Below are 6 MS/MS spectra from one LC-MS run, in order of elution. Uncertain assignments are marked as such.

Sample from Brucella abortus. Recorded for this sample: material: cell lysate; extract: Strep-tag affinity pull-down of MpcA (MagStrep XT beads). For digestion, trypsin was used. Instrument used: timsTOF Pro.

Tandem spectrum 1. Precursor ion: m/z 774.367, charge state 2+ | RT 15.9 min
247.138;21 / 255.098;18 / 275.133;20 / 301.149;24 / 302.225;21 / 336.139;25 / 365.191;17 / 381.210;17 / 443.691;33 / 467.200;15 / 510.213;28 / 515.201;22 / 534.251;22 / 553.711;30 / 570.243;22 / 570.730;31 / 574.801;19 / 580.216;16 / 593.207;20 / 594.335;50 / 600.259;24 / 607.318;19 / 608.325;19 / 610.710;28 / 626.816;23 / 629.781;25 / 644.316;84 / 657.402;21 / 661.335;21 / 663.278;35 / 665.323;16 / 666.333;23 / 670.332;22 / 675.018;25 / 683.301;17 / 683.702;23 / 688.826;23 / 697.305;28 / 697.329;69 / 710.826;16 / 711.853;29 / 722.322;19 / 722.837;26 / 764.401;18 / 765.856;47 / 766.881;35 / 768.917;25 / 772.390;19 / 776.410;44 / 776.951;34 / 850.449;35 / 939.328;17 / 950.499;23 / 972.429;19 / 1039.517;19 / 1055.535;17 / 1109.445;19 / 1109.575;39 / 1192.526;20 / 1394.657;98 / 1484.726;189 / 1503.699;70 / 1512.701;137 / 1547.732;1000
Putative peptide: GPHM[Oxidation]ASTGQIGNSFK
Match probability: 0.90
Monoisotopic mass: 1546.7198 Da
Intensity explained: 41%
Bond coverage: 5 of 14
Species: Brucella abortus
Peak identities:
1547.732,prec
697.329,y(13)²⁺
765.856,prec-NH3²⁺
1109.575,y(11)
850.449,y(8)
510.213,b(5)
688.826,y(13)-NH3²⁺
381.210,y(3)

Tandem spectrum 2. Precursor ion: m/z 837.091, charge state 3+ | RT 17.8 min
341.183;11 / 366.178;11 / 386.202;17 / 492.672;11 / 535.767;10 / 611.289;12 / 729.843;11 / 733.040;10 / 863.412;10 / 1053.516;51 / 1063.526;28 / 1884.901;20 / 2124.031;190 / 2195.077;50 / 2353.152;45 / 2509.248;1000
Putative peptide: GVSAAPAAPVAARPASSADDASREER
Match probability: 0.60
Also possible: something else (prob. 0.40)
Peak identities:
2124.031,y(21)
1053.516,y(21)-H2O²⁺
2195.077,y(22)
2353.152,y(24)
1884.901,y(18)
386.202,b(5)

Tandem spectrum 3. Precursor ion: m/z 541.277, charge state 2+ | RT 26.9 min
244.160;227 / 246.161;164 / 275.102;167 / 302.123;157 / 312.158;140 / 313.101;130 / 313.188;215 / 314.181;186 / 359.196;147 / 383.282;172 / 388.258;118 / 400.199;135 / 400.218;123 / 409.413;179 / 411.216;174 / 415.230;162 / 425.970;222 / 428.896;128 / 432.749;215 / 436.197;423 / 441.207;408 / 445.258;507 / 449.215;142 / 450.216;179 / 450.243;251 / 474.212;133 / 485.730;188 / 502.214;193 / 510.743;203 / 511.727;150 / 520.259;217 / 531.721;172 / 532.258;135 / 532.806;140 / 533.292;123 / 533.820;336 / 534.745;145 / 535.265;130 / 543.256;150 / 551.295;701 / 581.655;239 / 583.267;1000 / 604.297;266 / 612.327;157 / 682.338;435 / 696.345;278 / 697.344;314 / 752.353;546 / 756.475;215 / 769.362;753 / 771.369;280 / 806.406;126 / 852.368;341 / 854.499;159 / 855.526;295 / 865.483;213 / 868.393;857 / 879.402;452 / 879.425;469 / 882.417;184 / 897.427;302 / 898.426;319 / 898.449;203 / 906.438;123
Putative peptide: ALQSMTGFAR
Match probability: 0.99
Monoisotopic mass: 1080.5386 Da
Intensity explained: 27%
Bond coverage: 6 of 9
Species: Brucella abortus
Peak identities:
769.362,y(7)
551.295,y(5)
752.353,y(7)-NH3
879.425,y(8)-H2O
682.338,y(6)
898.426,y(8)+i
897.427,y(8)
450.243,y(4)
313.188,b(3)
246.161,y(2)
449.215,y(8)²⁺
400.218,b(4)
533.292,y(5)-H2O

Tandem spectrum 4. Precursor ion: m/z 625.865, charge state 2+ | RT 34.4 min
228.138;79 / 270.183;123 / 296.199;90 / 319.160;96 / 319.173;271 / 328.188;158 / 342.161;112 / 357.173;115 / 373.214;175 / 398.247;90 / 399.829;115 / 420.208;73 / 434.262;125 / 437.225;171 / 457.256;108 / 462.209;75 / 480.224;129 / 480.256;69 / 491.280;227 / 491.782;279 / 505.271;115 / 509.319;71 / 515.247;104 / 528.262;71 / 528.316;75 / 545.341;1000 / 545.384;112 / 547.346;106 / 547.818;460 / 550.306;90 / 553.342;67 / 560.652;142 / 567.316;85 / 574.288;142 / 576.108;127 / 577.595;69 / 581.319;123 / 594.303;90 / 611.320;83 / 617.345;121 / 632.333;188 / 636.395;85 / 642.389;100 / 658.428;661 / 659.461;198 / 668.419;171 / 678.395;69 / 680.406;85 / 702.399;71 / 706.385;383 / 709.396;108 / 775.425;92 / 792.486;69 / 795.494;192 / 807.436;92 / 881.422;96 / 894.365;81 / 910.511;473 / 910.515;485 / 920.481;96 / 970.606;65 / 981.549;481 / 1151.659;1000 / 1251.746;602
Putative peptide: VGLADHLIIGSR
Match probability: 0.99
Monoisotopic mass: 1249.7143 Da
Intensity explained: 50%
Bond coverage: 8 of 11
Species: Brucella abortus
Peak identities:
545.341,y(5)
1151.659,y(11)
658.428,y(6)
981.549,y(9)
910.511,y(8)
547.818,y(10)²⁺
706.385,b(7)
491.782,y(9)²⁺+i
319.173,y(3)
491.280,y(9)²⁺
795.494,y(7)
270.183,b(3)
617.345,prec-NH3²⁺
398.247,y(7)²⁺
528.316,y(5)-NH3
678.395,a(7)

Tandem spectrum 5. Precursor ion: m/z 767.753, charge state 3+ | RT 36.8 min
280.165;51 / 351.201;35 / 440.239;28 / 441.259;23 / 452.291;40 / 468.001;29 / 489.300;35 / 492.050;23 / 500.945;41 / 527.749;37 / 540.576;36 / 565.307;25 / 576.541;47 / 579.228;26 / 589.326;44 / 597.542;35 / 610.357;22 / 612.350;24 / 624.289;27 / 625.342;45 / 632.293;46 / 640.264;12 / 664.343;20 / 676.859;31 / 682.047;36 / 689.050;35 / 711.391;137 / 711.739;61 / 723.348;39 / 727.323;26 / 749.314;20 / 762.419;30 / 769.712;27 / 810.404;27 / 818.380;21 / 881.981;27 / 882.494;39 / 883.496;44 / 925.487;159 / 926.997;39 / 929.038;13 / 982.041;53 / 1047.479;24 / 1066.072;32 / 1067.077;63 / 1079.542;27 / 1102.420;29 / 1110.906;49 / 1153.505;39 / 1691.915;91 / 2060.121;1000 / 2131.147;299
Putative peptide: AVAPISAPELEPVRETAAPVGAR
Match probability: 0.90
Monoisotopic mass: 2300.2488 Da
Intensity explained: 54%
Bond coverage: 8 of 22
Species: Brucella abortus
Peak identities:
2060.121,y(20)
2131.147,y(21)
925.487,y(18)²⁺
1691.915,y(16)
982.041,y(19)²⁺
452.291,b(5)
1066.072,y(21)²⁺
676.859,y(13)²⁺
881.981,y(17)²⁺
612.350,y(12)²⁺
610.357,b(7)

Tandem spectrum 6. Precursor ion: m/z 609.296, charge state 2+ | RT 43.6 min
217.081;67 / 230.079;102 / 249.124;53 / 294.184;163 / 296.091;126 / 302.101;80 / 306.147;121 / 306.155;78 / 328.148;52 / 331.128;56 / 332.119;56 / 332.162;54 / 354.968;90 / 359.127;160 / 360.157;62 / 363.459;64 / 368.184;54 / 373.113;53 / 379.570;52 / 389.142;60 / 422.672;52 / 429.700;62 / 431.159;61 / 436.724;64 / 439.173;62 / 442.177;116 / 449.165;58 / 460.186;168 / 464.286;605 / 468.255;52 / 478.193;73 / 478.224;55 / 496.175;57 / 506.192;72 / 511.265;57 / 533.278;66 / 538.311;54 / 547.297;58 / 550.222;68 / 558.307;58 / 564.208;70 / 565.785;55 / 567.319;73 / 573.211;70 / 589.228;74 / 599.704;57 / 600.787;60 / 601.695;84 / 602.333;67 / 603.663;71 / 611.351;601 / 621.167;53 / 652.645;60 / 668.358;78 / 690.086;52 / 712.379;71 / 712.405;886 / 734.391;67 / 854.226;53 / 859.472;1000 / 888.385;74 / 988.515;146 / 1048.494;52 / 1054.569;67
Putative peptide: GGDEFTFGLFK
Match probability: 0.99
Monoisotopic mass: 1216.5764 Da
Intensity explained: 58%
Bond coverage: 6 of 10
Species: Brucella abortus
Peak identities:
859.472,y(7)
712.405,y(6)
464.286,y(4)
611.351,y(5)
294.184,y(2)
359.127,b(4)
988.515,y(8)
306.147,TFG internal
230.079,b(3)
302.101,GDE internal
589.228,b(6)-H2O
478.193,a(5)
506.192,b(5)
600.787,prec-NH3²⁺
449.165,GDEF internal
331.128,a(4)
249.124,FT internal